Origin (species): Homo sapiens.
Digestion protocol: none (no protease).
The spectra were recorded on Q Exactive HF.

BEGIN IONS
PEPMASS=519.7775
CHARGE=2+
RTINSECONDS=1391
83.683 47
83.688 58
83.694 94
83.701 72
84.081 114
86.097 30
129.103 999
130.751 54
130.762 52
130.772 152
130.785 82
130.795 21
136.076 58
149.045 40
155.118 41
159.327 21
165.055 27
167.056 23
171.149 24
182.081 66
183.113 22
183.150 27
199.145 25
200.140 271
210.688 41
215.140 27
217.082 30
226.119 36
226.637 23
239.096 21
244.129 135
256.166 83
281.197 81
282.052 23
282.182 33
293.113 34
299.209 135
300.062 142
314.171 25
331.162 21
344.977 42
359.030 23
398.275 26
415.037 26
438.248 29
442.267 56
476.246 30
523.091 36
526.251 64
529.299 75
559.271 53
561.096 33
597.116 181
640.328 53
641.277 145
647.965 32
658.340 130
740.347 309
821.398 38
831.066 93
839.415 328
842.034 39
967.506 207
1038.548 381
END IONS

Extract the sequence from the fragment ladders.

The uncharged mass of the precursor at m/z 519.7775 (2+) is 1037.540 Da.

y series, read from the C-terminus, starting from water plus a proton (19.018):
y1 182.081: +163.063 = Y
y(n) 526.251: +344.170 = an open gap
y(n) 641.277: +115.026 = D
y(n) 740.347: +99.070 = V
y(n) 839.415: +99.068 = V
y(n) 967.506: +128.091 = K
Taking the last y ion from MH+ leaves 71.04 = A

From a start of one proton (1.007), the b ions read from the N-terminal end:
b2 200.140: +199.133 = a gap that could be A + K
b3 299.209: +99.069 = V
b4 398.275: +99.066 = V

Reading, N- to C-terminus: AKVVD(344.170 Da)Y (unresolved stretches are given as masses).

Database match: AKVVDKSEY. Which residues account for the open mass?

- KSE: calculated 344.170, observed 344.170
Total: 1037.539 Da calculated, 1037.540 Da from the precursor.

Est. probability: 99%
What each peak is: imm(K-NH3) = 84.081; imm(Y) = 136.076; y1+ = 182.081; b2-NH3+ = 183.113; b2+ = 200.140; b3-H2O+ = 281.197; b3-NH3+ = 282.182; y2-H2O+ = 293.113; b3+ = 299.209; internal VVD = 314.171; internal DKS = 331.162; b4+ = 398.275; internal KVVD = 442.267; y4+ = 526.251; y5+ = 641.277; y6+ = 740.347; y7-H2O+ = 821.398; y7+ = 839.415; y8+ = 967.506; precursor+ = 1038.548